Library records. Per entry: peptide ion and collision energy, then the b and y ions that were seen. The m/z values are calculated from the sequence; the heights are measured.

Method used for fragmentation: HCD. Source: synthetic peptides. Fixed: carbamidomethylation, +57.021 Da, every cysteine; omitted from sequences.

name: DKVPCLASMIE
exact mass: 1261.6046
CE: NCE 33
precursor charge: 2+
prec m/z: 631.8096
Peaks
  148.060 (100%) y1+
  244.129 (33%) b2+
  261.145 (77%) y2+
  343.198 (35%) b3+
  357.186 (9%) b6++
  392.185 (12%) y3+
  392.705 (10%) b7++
  713.365 (12%) b6+
  784.402 (16%) b7+
  871.434 (57%) b8+
  920.422 (8%) y8+
  1002.475 (58%) b9+
  1115.559 (10%) b10+

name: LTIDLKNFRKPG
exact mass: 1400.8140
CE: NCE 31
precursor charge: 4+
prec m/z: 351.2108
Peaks
  173.092 (27%) y2+
  215.139 (13%) b2+
  301.187 (5%) y3+
  320.531 (14%) y8+++
  358.873 (3%) y9+++
  359.703 (12%) y6++
  396.568 (4%) y10+++
  423.751 (59%) y7++
  457.288 (5%) y4+
  480.293 (49%) y8++
  537.806 (100%) y9++
  594.348 (14%) y10++
  604.357 (21%) y5+
  718.399 (71%) y6+
  846.494 (15%) y7+

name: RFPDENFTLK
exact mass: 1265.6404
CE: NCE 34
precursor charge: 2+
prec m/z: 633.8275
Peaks
  147.113 (79%) y1+
  260.197 (41%) y2+
  304.177 (14%) b2+
  361.245 (16%) y3+
  380.175 (6%) b6++
  482.243 (5%) y8++
  504.233 (5%) b8++
  516.257 (52%) b4+
  622.356 (5%) y5+
  645.299 (35%) b5+
  751.398 (12%) y6+
  759.342 (100%) b6+
  906.410 (33%) b7+
  1007.458 (48%) b8+
  1120.542 (19%) b9+

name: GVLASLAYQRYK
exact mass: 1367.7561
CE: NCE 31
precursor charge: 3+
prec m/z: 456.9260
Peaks
  147.113 (46%) y1+
  157.097 (8%) b2+
  270.181 (14%) b3+
  310.176 (10%) y2+
  341.218 (9%) b4+
  379.203 (15%) y5++
  414.722 (42%) y6++
  428.250 (12%) b5+
  466.277 (10%) y3+
  471.264 (77%) y7++
  594.336 (31%) y4+
  757.399 (71%) y5+
  828.436 (100%) y6+
  941.520 (36%) y7+

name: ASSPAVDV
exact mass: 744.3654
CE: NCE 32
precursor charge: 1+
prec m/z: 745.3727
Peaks
  118.086 (5%) y1+
  233.113 (10%) y2+
  246.108 (3%) b3+
  332.182 (17%) y3+
  343.161 (45%) b4+
  403.219 (4%) y4+
  414.198 (26%) b5+
  500.271 (100%) y5+
  513.267 (15%) b6+
  587.304 (12%) y6+
  628.294 (28%) b7+

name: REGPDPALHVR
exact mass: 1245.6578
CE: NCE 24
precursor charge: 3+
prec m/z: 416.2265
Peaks
  175.119 (4%) y1+
  206.127 (7%) y3++
  262.669 (7%) y4++
  274.187 (7%) y2+
  278.130 (2%) b5++
  286.151 (2%) b2+
  298.187 (2%) y5++
  326.656 (11%) b6++
  343.172 (10%) b3+
  346.714 (97%) y6++
  362.175 (2%) b7++
  411.246 (34%) y3+
  487.246 (2%) b9++
  524.330 (34%) y4+
  555.252 (100%) b5+
  595.367 (18%) y5+
  652.305 (2%) b6+
  692.420 (9%) y6+
  723.342 (16%) b7+
  836.426 (4%) b8+